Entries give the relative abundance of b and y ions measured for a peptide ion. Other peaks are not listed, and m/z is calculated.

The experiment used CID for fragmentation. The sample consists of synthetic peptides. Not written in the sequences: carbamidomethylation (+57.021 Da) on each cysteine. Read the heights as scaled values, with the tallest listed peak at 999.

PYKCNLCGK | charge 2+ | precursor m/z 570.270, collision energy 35
204.134 92 y2
261.123 286 b2
275.128 20 b4²⁺
296.150 2 y5²⁺
332.150 7 b5²⁺
364.165 209 y3
376.165 2 y6²⁺
389.218 127 b3
440.212 455 y7²⁺
468.707 23 b7²⁺
477.249 103 y4
497.218 44 b8²⁺
521.744 583 y8²⁺
549.249 156 b4
591.292 165 y5
663.292 62 b5
751.323 895 y6
776.376 138 b6
879.418 999 y7
936.407 184 b7
993.428 94 b8
1042.481 160 y8

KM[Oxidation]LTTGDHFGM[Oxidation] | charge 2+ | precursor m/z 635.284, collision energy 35
223.075 432 y2
276.138 274 b2
296.162 66 b5²⁺
340.129 24 y6²⁺
370.143 999 y3
382.186 74 b7²⁺
389.222 216 b3
441.177 134 y8²⁺
490.269 324 b4
497.719 133 y9²⁺
507.202 993 y4
524.250 274 b9²⁺
571.236 992 y10²⁺
591.317 238 b5
622.229 304 y5
648.339 114 b6
679.250 583 y6
763.365 715 b7
780.298 733 y7
881.346 764 y8
900.424 789 b8
994.430 525 y9
1047.493 167 b9
1104.514 100 b10
1141.465 301 y10

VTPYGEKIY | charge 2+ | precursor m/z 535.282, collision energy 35
182.081 21 y1
201.123 49 b2
295.165 5 y2
298.176 1 b3
386.697 1 y6²⁺
388.203 1 b7²⁺
423.260 5 y3
435.224 999 y7²⁺
444.745 14 b8²⁺
461.239 6 b4
485.748 17 y8²⁺
518.261 2 b5
552.303 3 y4
609.324 17 y5
647.304 5 b6
772.388 7 y6
775.398 9 b7
869.440 177 y7
888.483 59 b8
970.488 1 y8

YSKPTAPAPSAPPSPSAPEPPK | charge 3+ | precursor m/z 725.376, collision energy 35
244.166 2 y2
251.103 1 b2
284.160 1 y5²⁺
341.218 29 y3
363.195 1 y7²⁺
373.198 2 b7²⁺
379.198 6 b3
408.716 3 b8²⁺
411.721 9 y8²⁺
455.237 1 y9²⁺
457.243 6 b9²⁺
470.261 2 y4
476.250 3 b4
500.759 10 b10²⁺
503.764 8 y10²⁺
536.277 77 b11²⁺
552.290 999 y11²⁺
567.314 17 y5
577.298 5 b5
584.803 28 b12²⁺
587.809 29 y12²⁺
631.325 2 y13²⁺
633.330 4 b13²⁺
638.351 3 y6
648.335 27 b6
676.846 31 b14²⁺
679.851 116 y14²⁺
715.370 1 y15²⁺
745.388 9 b7
763.896 33 y16²⁺
768.888 2 b16²⁺
799.415 6 y17²⁺
816.425 69 b8
822.436 41 y8
849.938 1 y18²⁺
852.933 1 b18²⁺
898.465 23 y19²⁺
909.468 10 y9
913.478 2 b9
917.455 33 b19²⁺
962.512 3 y20²⁺
965.981 2 b20²⁺
1000.510 16 b10
1006.028 1 y21²⁺
1006.520 76 y10
1071.547 307 b11
1103.573 215 y11
1168.600 1 b12
1174.610 4 y12
1261.642 3 y13
1265.652 1 b13
1352.684 3 b14
1358.695 2 y14
1429.732 1 y15

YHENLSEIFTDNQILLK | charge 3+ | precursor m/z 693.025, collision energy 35
215.590 2 b3²⁺
260.197 113 y2
301.130 29 b2
307.715 1 y5²⁺
329.153 2 b5²⁺
364.737 6 y6²⁺
372.669 8 b6²⁺
373.281 148 y3
422.250 6 y7²⁺
430.172 14 b3
437.190 26 b7²⁺
472.774 105 y8²⁺
486.365 104 y4
493.733 150 b8²⁺
544.215 34 b4
546.308 205 y9²⁺
567.267 130 b9²⁺
602.850 83 y10²⁺
614.424 45 y5
617.791 114 b10²⁺
657.299 142 b5
667.372 38 y11²⁺
675.304 166 b11²⁺
710.888 12 y12²⁺
728.466 87 y6
732.326 42 b12²⁺
744.331 41 b6
767.430 3 y13²⁺
796.355 164 b13²⁺
824.451 7 y14²⁺
843.493 219 y7
852.897 322 b14²⁺
873.374 228 b7
909.439 609 b15²⁺
944.541 267 y8
957.502 273 y16²⁺
965.981 999 b16²⁺
986.458 211 b8
1091.609 128 y9
1133.526 45 b9
1204.694 10 y10
1234.574 4 b10
1333.736 1 y11
1349.601 2 b11
1463.644 1 b12
1704.786 1 b14